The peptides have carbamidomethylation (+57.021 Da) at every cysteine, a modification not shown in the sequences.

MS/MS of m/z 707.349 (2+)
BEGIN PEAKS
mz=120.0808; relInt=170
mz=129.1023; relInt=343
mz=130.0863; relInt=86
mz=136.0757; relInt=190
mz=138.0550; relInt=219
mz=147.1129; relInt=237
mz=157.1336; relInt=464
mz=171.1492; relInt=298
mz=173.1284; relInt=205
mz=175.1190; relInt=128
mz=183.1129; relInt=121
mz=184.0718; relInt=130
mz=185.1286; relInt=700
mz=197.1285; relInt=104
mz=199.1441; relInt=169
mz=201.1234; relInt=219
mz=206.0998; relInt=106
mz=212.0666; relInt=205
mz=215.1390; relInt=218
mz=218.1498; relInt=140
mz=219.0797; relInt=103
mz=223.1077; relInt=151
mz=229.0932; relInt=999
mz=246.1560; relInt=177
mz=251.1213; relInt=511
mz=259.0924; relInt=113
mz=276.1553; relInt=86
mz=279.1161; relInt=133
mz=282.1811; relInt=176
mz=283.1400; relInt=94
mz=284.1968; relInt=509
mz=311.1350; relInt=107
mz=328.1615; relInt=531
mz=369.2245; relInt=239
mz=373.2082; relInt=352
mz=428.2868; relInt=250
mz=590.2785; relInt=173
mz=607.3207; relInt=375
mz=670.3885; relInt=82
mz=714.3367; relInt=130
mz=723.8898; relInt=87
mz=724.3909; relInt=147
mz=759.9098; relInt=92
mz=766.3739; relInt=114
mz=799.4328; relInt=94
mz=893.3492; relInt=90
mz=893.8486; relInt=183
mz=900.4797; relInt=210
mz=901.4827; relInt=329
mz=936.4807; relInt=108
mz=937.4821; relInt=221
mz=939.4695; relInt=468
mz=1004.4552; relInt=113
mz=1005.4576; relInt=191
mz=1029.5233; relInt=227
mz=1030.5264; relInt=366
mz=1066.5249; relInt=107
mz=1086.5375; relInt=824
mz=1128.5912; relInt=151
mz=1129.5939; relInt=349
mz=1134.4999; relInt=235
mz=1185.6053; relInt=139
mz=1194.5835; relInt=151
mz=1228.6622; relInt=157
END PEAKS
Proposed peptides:
- NNVFGFQPHPEK: secure
Modified residues: none; Formula: C65H92N18O18; Share of listed intensity explained: 33%; Cleavages seen: 7 of 11; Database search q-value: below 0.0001; Protein match: Imidazole glycerol phosphate synthase subunit HisH (hisH, A0AA86E3D7); Position in protein: 177-188; Precursor neutral mass: 1412.683 Da; Order taken from the database: G5-Q7, P8-H9
Fragment annotation: 229.0932 b2; 1086.5375 y9; 328.1615 b3; 939.4695 y8; 607.3207 y5; 373.2082 y3; 129.1023 y1-H2O; 147.1129 y1; 212.0666 b2-NH3; 120.0808 Imm-F; 1185.6053 y10; 311.1350 b3-NH3; 276.1553 y2; 130.0863 y1-NH3
Probably co-isolated: AIVVETEQNPIAK, charge 2, m/z 706.39; its peaks: 185.1286 b2; 218.1498 y2; 284.1968 b3; 428.2868 y4; 670.3885 y6; 799.4328 y7; 900.4797 y8; 1029.5233 y9; 1128.5912 y10

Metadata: The study's record names Sulfurospirillum multivorans and Sulfurospirillum cavolei NBRC 109482. Enzymatic digestion was performed using trypsin. The instrument was Orbitrap Fusion, and the fragmentation method was HCD.